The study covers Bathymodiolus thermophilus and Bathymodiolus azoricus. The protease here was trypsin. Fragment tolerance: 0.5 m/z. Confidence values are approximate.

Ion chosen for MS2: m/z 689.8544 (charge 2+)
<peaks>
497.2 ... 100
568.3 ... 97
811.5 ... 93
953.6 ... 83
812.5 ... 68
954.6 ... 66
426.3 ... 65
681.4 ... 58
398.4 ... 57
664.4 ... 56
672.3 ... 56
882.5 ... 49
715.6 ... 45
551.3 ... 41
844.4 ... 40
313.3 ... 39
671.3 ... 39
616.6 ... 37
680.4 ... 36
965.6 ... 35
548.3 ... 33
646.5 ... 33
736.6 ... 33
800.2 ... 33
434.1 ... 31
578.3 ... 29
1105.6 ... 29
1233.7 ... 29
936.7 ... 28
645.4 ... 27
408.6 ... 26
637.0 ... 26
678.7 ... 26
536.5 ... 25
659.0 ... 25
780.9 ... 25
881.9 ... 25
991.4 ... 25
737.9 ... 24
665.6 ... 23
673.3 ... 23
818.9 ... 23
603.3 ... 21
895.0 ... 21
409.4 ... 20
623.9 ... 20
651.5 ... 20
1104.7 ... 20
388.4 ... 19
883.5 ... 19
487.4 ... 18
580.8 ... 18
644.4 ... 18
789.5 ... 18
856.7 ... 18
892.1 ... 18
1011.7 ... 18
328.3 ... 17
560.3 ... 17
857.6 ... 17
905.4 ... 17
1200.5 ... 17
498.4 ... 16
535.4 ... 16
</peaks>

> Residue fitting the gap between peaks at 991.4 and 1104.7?
The spacing comes out at 113.3. That corresponds to leucine or isoleucine (L/I), residue mass 113.1.

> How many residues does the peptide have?
Residue count: 12.

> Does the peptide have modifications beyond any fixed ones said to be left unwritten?
Yes. Modification(s): cyclisation to pyroglutamate on the N-terminus.

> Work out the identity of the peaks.
b_3 313.3
y_3 388.4
b_4 426.3
b_5 497.2
y_4 535.4
b_6-NH3 551.3
b_6 568.3
y_5 664.4
y_5 isotope 665.6
y_6 811.5
b_8 844.4
y_7 882.5
y_7 isotope 883.5
y_8 953.6
b_9 991.4
b_10 1104.7

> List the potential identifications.
(-17.03)-QSNIAAFEFIQK, 0.99

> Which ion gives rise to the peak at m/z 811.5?
The peak at m/z 811.5 comes from y_6, that is, the last 6 residues (FEFIQK), charge 1+.